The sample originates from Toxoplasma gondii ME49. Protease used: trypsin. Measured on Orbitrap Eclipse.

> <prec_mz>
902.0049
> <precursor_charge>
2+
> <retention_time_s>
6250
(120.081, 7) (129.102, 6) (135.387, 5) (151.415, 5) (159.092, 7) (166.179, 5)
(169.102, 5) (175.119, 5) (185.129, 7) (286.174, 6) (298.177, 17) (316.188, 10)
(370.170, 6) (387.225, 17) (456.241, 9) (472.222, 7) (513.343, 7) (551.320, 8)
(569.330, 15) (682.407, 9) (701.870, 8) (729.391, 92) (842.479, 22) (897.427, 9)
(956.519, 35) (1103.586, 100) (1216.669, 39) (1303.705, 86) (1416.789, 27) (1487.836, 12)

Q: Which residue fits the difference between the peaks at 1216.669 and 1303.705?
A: The observed gap, 87.036, agrees with the residue mass of serine (S), 87.032.

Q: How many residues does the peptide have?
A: The peptide has 16 residues.

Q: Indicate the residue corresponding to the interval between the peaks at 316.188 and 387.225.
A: The gap equals 71.037 and corresponds to alanine (A), which has a residue mass of 71.037.

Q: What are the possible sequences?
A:
1) TTLALSIFNIPTEVQR	firm

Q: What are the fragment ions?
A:
- 120.081: imm(F)
- 175.119: y1
- 185.129: internal LA
- 298.177: b3-H2O
- 316.188: b3
- 387.225: b4
- 569.330: b6-H2O
- 729.391: y6
- 842.479: y7
- 956.519: y8
- 1103.586: y9
- 1216.669: y10
- 1303.705: y11
- 1416.789: y12
- 1487.836: y13